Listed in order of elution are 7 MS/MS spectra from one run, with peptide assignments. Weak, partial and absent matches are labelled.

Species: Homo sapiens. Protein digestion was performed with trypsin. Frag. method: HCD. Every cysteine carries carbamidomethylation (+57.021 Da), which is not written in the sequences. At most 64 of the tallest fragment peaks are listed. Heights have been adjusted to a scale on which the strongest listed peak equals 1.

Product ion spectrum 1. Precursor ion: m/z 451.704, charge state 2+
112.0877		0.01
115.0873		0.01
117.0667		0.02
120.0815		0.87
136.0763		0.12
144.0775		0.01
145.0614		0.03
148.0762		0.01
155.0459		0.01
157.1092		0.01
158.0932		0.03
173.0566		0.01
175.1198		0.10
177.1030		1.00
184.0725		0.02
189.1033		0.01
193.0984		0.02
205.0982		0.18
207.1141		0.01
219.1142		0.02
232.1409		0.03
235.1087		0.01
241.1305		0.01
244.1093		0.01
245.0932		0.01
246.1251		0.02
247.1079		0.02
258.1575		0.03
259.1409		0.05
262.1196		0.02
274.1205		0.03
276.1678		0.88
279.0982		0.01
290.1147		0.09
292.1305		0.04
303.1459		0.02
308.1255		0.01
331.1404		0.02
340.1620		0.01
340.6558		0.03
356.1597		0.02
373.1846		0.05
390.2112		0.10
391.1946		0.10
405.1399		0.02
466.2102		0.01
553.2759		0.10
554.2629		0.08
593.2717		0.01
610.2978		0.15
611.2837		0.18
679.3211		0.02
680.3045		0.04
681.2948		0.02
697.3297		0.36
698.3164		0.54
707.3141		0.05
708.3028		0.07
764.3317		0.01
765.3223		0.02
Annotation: 175.1198 -> y1, 276.1678 -> y2, 391.1946 -> y3, 554.2629 -> y4, 611.2837 -> y5, 698.3164 -> y6, 205.0982 -> b2, 292.1305 -> b3, 157.1092 -> y1-H2O, 158.0932 -> y1-NH3, 258.1575 -> y2-H2O, 259.1409 -> y2-NH3, 373.1846 -> y3-H2O, 593.2717 -> y5-H2O, 680.3045 -> y6-H2O, 681.2948 -> y6-NH3, 340.6558 -> y6-H2O 2+, 274.1205 -> b3-H2O, 331.1404 -> b4-H2O, 177.1030 -> a2, 117.0667 -> SG-CO internal, 145.0614 -> SG internal, 207.1141 -> FS-CO internal, 235.1087 -> FS internal, 279.0982 -> YN(deam) internal, 290.1147 -> SGY-H2O internal, 308.1255 -> SGY internal, 112.0877 -> immonium R-NH3, 120.0815 -> immonium F, 136.0763 -> immonium Y
Candidates:
* GFSGYN(deam)TR [high]
PTMs: deamidation on N6
Explained intensity: 79%
Protein match: Isoamyl acetate-hydrolyzing esterase 1 homolog (IAH1, Q2TAA2)

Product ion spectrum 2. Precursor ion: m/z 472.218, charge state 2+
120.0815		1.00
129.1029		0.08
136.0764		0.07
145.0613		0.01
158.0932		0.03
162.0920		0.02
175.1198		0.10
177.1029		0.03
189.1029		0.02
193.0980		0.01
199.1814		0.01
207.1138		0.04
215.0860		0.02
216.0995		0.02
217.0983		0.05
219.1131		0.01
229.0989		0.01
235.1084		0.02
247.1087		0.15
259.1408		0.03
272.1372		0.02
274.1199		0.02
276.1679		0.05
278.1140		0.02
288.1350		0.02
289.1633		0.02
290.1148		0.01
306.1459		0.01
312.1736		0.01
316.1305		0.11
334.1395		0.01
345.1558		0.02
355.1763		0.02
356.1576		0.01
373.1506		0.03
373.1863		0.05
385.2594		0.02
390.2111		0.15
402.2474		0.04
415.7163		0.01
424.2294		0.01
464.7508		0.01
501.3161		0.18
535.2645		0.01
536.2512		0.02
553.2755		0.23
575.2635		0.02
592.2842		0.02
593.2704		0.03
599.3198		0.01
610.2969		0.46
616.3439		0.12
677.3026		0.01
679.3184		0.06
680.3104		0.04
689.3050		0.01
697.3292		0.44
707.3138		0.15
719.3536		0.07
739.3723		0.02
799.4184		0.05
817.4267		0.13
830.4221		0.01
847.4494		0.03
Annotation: 175.1198 -> y1, 276.1679 -> y2, 390.2111 -> y3, 553.2755 -> y4, 610.2969 -> y5, 697.3292 -> y6, 247.1087 -> b2, 334.1395 -> b3, 158.0932 -> y1-NH3, 259.1408 -> y2-NH3, 373.1863 -> y3-NH3, 535.2645 -> y4-H2O, 536.2512 -> y4-NH3, 592.2842 -> y5-H2O, 593.2704 -> y5-NH3, 679.3184 -> y6-H2O, 229.0989 -> b2-H2O, 316.1305 -> b3-H2O, 373.1506 -> b4-H2O, 219.1131 -> a2, 306.1459 -> a3, 145.0613 -> SG internal, 207.1138 -> FS-CO internal, 216.0995 -> NT internal, 217.0983 -> FS-H2O internal, 235.1084 -> FS internal, 278.1140 -> YN internal, 120.0815 -> immonium F, 136.0764 -> immonium Y
Candidates:
* (ac)-GFSGYNTR [high]
PTMs: acetylation on the N-terminus
Explained intensity: 72%
Protein match: Isoamyl acetate-hydrolyzing esterase 1 homolog (IAH1, Q2TAA2)

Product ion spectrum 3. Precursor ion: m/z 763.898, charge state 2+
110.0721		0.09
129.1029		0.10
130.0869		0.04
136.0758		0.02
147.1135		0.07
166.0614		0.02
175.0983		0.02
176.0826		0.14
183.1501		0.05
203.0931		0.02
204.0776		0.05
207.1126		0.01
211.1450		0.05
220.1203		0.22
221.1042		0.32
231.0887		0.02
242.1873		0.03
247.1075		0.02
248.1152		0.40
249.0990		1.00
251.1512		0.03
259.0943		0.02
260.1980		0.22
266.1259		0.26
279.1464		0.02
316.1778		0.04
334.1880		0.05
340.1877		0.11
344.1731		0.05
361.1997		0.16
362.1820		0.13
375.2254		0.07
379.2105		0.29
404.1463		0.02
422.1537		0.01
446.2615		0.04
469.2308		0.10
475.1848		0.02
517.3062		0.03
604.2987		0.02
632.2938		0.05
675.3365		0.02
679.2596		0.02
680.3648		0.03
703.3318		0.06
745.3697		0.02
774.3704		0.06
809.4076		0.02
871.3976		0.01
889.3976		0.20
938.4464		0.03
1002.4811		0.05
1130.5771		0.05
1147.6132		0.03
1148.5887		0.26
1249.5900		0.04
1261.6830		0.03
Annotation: 147.1135 -> y1, 260.1980 -> y2, 375.2254 -> y3, 446.2615 -> y4, 680.3648 -> y6, 809.4076 -> y7, 938.4464 -> y8, 1148.5887 -> y10, 1261.6830 -> y11, 266.1259 -> b2, 379.2105 -> b3, 129.1029 -> y1-H2O, 130.0869 -> y1-NH3, 242.1873 -> y2-H2O, 1130.5771 -> y10-H2O, 248.1152 -> b2-H2O, 249.0990 -> b2-NH3, 361.1997 -> b3-H2O, 362.1820 -> b3-NH3, 1249.5900 -> b11-H2O, 183.1501 -> IP-CO internal, 211.1450 -> IP internal, 251.1512 -> HI internal, 259.0943 -> EE internal, 340.1877 -> PLE internal, 469.2308 -> PLEE internal, 632.2938 -> PLEEY internal, 703.3318 -> PLEEYA internal, 110.0721 -> immonium H, 136.0758 -> immonium Y
Candidates:
* QHIPLEEYAAN(deam)LK [high]
PTMs: deamidation on N11
Explained intensity: 72%
Protein match: Isoamyl acetate-hydrolyzing esterase 1 homolog (IAH1, Q2TAA2)

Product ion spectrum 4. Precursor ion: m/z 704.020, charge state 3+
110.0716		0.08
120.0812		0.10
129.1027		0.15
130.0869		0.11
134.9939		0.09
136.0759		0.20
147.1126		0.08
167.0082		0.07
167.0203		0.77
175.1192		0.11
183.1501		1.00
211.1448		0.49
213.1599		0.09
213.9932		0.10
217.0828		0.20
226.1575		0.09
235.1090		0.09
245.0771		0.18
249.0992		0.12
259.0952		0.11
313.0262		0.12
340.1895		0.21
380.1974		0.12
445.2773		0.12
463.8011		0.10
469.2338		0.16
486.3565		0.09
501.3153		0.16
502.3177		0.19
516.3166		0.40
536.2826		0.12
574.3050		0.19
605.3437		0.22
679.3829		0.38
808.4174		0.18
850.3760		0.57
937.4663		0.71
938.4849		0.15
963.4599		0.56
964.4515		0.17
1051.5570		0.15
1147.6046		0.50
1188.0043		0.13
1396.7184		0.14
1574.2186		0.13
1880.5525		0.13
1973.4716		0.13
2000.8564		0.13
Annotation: 147.1126 -> y1, 445.2773 -> y4, 516.3166 -> y5, 679.3829 -> y6, 340.1895 -> y6 2+, 808.4174 -> y7, 937.4663 -> y8, 469.2338 -> y8 2+, 1147.6046 -> y10, 574.3050 -> y10 2+, 245.0771 -> b2, 850.3760 -> b7, 963.4599 -> b8, 129.1027 -> y1-H2O, 130.0869 -> y1-NH3, 217.0828 -> a2, 183.1501 -> IP-CO internal, 211.1448 -> IP internal, 226.1575 -> PK internal, 235.1090 -> YA internal, 259.0952 -> EE internal, 110.0716 -> immonium H, 136.0759 -> immonium Y
Candidates:
* DEN(deam)PKQHIPLEEYAANLK [low]
* DENPKQ(deam)HIPLEEYAANLK [low]
These differ only in where the modification sits.
Protein match: Isoamyl acetate-hydrolyzing esterase 1 homolog (IAH1, Q2TAA2)

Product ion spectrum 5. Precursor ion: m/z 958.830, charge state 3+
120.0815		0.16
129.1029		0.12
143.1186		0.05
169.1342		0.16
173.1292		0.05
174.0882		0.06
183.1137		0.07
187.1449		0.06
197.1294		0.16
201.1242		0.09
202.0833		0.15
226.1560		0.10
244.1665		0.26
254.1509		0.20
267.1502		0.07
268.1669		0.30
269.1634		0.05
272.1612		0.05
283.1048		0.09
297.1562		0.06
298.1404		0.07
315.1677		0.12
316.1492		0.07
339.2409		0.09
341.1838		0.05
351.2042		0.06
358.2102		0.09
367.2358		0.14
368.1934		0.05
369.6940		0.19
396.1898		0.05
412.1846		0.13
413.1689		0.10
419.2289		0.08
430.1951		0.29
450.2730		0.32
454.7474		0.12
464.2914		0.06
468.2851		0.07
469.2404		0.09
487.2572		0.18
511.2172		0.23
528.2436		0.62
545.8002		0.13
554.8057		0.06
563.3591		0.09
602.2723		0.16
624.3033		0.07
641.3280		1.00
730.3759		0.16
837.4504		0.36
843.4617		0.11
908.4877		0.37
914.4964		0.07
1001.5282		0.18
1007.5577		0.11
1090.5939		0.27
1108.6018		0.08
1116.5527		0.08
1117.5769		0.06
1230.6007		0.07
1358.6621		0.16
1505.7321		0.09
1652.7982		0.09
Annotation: 244.1665 -> y2, 358.2102 -> y3, 487.2572 -> y4, 730.3759 -> y6, 843.4617 -> y7, 914.4964 -> y8, 1001.5282 -> y9, 1116.5527 -> y10, 1230.6007 -> y11, 1358.6621 -> y13, 1505.7321 -> y14, 1652.7982 -> y15, 129.1029 -> y1-H2O, 226.1560 -> y2-H2O, 341.1838 -> y3-NH3, 469.2404 -> y4-H2O, 283.1048 -> b3-H2O, 396.1898 -> b4-H2O, 511.2172 -> b5-H2O, 624.3033 -> b6-H2O, 254.1509 -> AVT-H2O internal, 268.1669 -> PVA internal, 272.1612 -> AVT internal, 297.1562 -> NSL-H2O internal, 298.1404 -> SLD-H2O internal, 315.1677 -> NSL internal, 316.1492 -> SLD internal, 367.2358 -> PVAV internal, 430.1951 -> NSLD internal, 468.2851 -> PVAVT internal, 120.0815 -> immonium F
Candidates:
* (ac)-GNSLDIPVAVTIFFGANDSALKDENPK [high]
PTMs: acetylation on the N-terminus
Explained intensity: 41%
Protein match: Isoamyl acetate-hydrolyzing esterase 1 homolog (IAH1, Q2TAA2)

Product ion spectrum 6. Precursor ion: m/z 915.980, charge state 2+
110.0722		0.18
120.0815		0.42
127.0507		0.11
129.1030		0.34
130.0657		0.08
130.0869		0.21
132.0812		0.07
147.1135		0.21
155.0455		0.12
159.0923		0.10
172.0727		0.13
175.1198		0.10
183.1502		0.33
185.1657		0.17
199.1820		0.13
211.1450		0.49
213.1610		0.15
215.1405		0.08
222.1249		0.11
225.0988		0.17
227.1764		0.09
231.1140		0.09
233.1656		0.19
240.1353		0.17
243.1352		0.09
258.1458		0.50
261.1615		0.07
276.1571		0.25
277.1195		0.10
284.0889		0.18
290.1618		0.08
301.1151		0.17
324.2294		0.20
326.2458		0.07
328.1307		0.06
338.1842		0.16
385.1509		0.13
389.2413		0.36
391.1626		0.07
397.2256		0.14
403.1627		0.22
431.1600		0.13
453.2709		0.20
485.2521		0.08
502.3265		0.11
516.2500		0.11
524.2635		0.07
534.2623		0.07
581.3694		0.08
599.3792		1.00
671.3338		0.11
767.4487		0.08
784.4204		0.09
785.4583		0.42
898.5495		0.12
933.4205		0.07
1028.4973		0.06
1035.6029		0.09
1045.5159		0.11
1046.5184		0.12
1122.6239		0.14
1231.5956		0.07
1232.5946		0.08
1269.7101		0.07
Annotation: 147.1135 -> y1, 276.1571 -> y2, 389.2413 -> y3, 502.3265 -> y4, 599.3792 -> y5, 785.4583 -> y6, 898.5495 -> y7, 1035.6029 -> y8, 1269.7101 -> y10, 172.0727 -> b2, 301.1151 -> b3, 1045.5159 -> b9, 1231.5956 -> b10, 129.1030 -> y1-H2O, 130.0869 -> y1-NH3, 258.1458 -> y2-H2O, 581.3694 -> y5-H2O, 767.4487 -> y6-H2O, 155.0455 -> b2-NH3, 284.0889 -> b3-NH3, 431.1600 -> b4-NH3, 1028.4973 -> b9-NH3, 183.1502 -> PL-CO internal, 199.1820 -> LI-CO internal, 211.1450 -> PL internal, 215.1405 -> IE-CO internal, 225.0988 -> SH internal, 227.1764 -> LI internal, 233.1656 -> FL-CO internal, 243.1352 -> IE internal, 261.1615 -> FL internal, 277.1195 -> EF internal, 324.2294 -> PLI internal, 338.1842 -> SHL internal, 391.1626 -> NEF internal, 397.2256 -> LWP internal, 453.2709 -> PLIE internal, 485.2521 -> LFSH internal, 524.2635 -> SHLW internal, 110.0722 -> immonium H, 120.0815 -> immonium F, 159.0923 -> immonium W, 1046.5184 -> b9 isotope, 1232.5946 -> b10 isotope
Candidates:
* GNEFLFSHLWPLIEK with an M+1 precursor [fairly high]
PTMs: none
Explained intensity: 79%
Protein match: Isoamyl acetate-hydrolyzing esterase 1 homolog (IAH1, Q2TAA2)

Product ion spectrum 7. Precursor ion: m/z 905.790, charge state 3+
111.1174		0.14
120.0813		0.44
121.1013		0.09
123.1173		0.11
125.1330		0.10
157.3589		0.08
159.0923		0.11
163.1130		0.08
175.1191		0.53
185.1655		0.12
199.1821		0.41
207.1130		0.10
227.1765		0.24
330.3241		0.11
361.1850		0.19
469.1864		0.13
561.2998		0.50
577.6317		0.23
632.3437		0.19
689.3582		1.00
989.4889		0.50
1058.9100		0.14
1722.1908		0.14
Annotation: 175.1191 -> y1, 361.1850 -> y3, 561.2998 -> y5, 632.3437 -> y6, 689.3582 -> y7, 989.4889 -> y10, 227.1765 -> b2, 199.1821 -> a2, 120.0813 -> immonium F, 159.0923 -> immonium W
Candidates:
* LLLFGDSITQFSFQ(deam)QGGWGASLADR [very low]
* LLLFGDSITQ(deam)FSFQQGGWGASLADR [very low]
* LLLFGDSITQFSFQQ(deam)GGWGASLADR [very low]
* LLLFGDSITQFSFQQGGWGASLADR with an M+1 precursor [very low]
Protein match: Isoamyl acetate-hydrolyzing esterase 1 homolog (IAH1, Q2TAA2)